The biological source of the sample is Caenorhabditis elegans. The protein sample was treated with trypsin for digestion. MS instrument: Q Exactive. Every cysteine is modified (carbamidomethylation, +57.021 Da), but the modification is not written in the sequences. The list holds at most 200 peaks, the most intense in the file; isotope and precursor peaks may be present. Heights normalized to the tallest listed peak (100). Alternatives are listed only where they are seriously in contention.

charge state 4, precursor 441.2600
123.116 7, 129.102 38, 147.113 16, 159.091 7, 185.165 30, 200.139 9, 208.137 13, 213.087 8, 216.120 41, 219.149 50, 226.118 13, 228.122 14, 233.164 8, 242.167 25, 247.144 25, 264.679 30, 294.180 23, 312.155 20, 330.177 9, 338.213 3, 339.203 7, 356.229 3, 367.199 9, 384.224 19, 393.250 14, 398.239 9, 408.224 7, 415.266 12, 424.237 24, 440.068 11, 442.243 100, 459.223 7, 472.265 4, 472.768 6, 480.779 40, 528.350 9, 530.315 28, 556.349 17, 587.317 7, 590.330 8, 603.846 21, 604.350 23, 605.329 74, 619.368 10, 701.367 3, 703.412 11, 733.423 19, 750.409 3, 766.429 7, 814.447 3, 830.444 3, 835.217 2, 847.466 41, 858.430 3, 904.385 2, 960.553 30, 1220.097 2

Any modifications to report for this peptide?
No, there is none to report.

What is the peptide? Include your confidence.
SKNILFVINKPDVFK
How sure: 0.99

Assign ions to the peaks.
y1-H2O+ = 129.102, y1+ = 147.113, int. PD = 213.087, int. FV-CO = 219.149, int. FV = 247.144, y2+ = 294.180, int. PDV = 312.155, b3+ = 330.177, int. KNI = 356.229, y3+ = 393.250, y7++ = 424.237, int. PDVF = 459.223, y8-NH3++ = 472.265, y8++ = 480.779, a5+ = 528.350, y9++ = 530.315, b5+ = 556.349, y5-H2O+ = 587.317, y10++ = 603.846, y10++ isotope = 604.350, y5+ = 605.329, b11-NH3++ = 619.368, b6+ = 703.412, y6+ = 733.423, y7-NH3+ = 830.444, y7+ = 847.466, y8+ = 960.553

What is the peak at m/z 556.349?
m/z 556.349, ion b5+, the first 5 residues (SKNIL), charge 1+.

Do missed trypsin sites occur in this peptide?
1, on the C-terminal side of K2.

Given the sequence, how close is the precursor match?
Error in ppm: -4.5 (calculated m/z 441.2620).